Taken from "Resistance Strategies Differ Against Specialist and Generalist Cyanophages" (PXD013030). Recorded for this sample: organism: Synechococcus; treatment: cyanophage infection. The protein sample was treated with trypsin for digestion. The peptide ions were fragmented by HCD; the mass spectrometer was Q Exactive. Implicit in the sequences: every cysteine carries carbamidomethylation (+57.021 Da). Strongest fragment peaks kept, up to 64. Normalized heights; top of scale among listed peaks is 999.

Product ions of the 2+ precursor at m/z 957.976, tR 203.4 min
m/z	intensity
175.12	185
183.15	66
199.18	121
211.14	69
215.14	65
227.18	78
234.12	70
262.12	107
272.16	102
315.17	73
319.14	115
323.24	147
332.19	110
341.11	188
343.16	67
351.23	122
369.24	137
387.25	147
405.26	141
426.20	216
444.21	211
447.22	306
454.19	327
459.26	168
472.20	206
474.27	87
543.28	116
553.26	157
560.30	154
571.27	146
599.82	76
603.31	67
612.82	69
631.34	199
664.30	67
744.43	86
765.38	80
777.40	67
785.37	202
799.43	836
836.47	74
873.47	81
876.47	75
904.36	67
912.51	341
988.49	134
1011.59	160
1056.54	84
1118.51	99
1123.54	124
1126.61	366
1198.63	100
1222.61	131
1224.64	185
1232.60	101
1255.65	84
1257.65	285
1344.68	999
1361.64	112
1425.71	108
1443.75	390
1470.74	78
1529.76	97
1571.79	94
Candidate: EGDGLVSMDVLPVELADR, 0.99
Modifications: none; Molecular formula: C81H135N21O30S; Share of listed intensity explained: 52%; Residues whose order the peaks leave open: E1-L5, P12-V13, L15-D17
Marked peaks:
175.12	y1
474.27	y4
603.31	y5
799.43	y7
912.51	y8
1011.59	y9
1126.61	y10
1257.65	y11
1344.68	y12
1443.75	y13
472.20	b5
571.27	b6
904.36	b9
341.11	b4-H2O
454.19	b5-H2O
553.26	b6-H2O
444.21	a5
543.28	a6
183.15	int. LP-CO
211.14	int. LP
343.16	int. GDGL